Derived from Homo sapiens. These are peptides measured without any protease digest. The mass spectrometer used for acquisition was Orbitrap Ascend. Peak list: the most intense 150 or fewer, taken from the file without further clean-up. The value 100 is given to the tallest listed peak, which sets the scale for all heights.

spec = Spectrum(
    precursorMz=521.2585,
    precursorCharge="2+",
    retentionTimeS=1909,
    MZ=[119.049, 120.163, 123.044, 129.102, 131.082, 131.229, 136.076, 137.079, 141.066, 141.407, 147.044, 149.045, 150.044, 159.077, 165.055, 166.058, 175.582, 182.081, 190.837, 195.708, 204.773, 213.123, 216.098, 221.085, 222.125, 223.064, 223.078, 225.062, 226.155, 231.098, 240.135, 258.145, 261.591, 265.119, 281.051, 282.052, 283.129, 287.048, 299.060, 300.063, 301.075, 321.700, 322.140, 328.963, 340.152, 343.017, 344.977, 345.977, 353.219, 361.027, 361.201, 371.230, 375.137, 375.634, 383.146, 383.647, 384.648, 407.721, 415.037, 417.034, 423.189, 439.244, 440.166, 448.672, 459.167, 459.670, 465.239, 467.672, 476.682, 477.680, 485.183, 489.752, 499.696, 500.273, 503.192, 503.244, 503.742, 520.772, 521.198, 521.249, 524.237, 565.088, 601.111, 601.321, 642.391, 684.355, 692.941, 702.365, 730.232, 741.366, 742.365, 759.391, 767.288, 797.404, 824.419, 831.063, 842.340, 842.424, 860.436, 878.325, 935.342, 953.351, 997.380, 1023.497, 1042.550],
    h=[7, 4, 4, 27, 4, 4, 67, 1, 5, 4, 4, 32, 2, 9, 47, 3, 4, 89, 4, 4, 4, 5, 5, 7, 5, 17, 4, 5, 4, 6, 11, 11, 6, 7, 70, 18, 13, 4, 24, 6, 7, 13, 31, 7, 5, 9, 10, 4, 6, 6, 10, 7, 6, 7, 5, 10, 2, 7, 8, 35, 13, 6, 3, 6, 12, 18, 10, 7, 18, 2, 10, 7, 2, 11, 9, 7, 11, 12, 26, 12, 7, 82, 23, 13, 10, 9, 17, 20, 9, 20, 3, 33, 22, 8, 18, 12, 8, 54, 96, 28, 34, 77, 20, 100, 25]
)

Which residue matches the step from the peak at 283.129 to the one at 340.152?
Gap of 57.023 observed, consistent with residue mass 57.021 for glycine (G).

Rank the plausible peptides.
KEIETTGTY
Chance of being right: 99%
Other contenders: none found

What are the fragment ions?
136.08 [immonium Y], 137.08 [immonium Y M+1], 182.08 [y1], 240.14 [b2-H2O], 258.15 [b2], 265.12 [y2-H2O], 283.13 [y2], 322.14 [y3-H2O], 340.15 [y3], 353.22 [b3-H2O], 371.23 [b3], 423.19 [y4-H2O], 500.27 [b4], 524.24 [y5-H2O], 601.32 [b5], 684.36 [b6-H2O], 702.37 [b6], 759.39 [b7], 842.42 [b8-H2O], 860.44 [b8]

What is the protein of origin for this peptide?
Nitric oxide synthase, inducible (NOS2, P35228), residues 171 to 179.

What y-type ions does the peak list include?
y1, y2 and y3.

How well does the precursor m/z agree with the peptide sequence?
The deviation from the calculated m/z of 521.2586 is -0.2 ppm.

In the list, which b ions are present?
b2, b3, b4, b5, b6, b7 and b8.